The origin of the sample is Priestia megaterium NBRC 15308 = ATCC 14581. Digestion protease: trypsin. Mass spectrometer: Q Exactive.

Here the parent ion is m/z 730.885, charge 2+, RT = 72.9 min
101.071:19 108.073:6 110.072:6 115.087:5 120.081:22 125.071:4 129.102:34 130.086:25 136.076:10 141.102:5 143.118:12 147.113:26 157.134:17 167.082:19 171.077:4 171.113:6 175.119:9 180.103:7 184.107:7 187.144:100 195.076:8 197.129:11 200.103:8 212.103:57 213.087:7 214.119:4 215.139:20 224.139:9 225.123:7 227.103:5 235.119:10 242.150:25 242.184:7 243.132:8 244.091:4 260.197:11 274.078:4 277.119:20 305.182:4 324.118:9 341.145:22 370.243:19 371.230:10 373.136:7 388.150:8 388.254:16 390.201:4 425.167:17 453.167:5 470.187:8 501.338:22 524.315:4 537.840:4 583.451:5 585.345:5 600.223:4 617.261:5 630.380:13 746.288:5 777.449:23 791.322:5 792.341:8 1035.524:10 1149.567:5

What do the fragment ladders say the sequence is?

The neutral mass calculated from the precursor m/z 730.885 and charge 2+ is 1459.755 Da.

y series, reading in from the C-terminus, initial value water plus a proton (19.018):
y1 147.113: +128.095 = K
y2 260.197: +113.084 = L/I
y3 388.254: +128.057 = Q
y4 501.338: +113.084 = L/I
y5 630.380: +129.042 = E
y6 777.449: +147.069 = F
y8 1035.524: +258.075 = a gap consistent with E + E
y9 1149.567: +114.043 = N
From the end of the y ladder to the whole peptide (MH+): 311.20 = residues left unassigned

That gives [311.20 Da]N[258.075 Da]FELQLK; these steps do not settle the rest. Any L could be I.

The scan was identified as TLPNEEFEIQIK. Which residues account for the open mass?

Gap 311.20 -> TLP (311.185)
Gap 258.075 -> EE (258.085)
Peptide mass: 1459.756 Da (calculated).

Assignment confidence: firm, 99%
Annotation: 187.144 a2+, 129.102 y1-H2O+, 147.113 y1+, 130.086 y1-NH3+, 777.449 y6+, 120.081 imm F, 501.338 y4+, 341.145 int. PNE, 215.139 b2+, 370.243 y3-H2O+, 101.071 imm Q, 388.254 y3+, 630.380 y5+, 197.129 b2-H2O+, 260.197 y2+, 371.230 y3-NH3+, 1035.524 y8+, 470.187 int. PNEE, 373.136 int. NEE, 242.184 y2-H2O+, 1149.567 y9+, 390.201 int. FEI